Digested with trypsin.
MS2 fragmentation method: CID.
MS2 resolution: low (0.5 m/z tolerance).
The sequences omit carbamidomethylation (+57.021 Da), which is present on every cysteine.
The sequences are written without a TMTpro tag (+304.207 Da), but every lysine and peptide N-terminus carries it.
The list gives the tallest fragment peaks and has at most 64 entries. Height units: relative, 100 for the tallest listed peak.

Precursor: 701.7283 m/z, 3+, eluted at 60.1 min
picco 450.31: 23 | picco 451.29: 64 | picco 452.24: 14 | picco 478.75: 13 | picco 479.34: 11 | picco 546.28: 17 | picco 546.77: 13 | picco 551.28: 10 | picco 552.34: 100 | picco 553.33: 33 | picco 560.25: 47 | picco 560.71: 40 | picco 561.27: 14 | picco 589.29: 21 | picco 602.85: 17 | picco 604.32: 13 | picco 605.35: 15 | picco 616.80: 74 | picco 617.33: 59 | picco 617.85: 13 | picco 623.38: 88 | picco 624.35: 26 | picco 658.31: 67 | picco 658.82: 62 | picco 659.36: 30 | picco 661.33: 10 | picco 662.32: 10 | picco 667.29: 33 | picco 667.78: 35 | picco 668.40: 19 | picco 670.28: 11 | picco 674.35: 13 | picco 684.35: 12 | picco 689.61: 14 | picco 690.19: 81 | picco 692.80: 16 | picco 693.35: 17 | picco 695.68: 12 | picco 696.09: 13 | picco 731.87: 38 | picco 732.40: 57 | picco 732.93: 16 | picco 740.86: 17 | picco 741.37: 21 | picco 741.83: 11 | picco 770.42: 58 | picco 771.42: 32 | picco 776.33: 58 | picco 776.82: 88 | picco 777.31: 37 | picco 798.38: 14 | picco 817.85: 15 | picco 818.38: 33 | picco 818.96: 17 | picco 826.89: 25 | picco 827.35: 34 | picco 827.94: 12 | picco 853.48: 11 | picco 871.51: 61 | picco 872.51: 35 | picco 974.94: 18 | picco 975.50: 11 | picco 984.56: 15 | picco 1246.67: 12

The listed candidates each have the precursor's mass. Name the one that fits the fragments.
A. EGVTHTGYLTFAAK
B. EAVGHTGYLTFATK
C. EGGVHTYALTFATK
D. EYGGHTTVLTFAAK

Answer B: EAVGHTGYLTFATK.

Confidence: high
Peak identities: 451.29 (y1); 552.34 (y2); 623.38 (y3); 770.42 (y4); 871.51 (y5); 984.56 (y6); 602.85 (y8++); 604.32 (b3); 661.33 (b4); 798.38 (b5); 450.31 (b6++); 478.75 (b7++); 560.25 (b8++); 616.80 (b9++); 667.78 (b10++); 740.86 (b11++); 776.82 (b12++); 827.35 (b13++); 605.35 (y3-H2O); 853.48 (y5-H2O); 695.68 (parent-H2O+++); 452.24 (y1 isotope); 553.33 (y2 isotope); 624.35 (y3 isotope); 771.42 (y4 isotope); 872.51 (y5 isotope)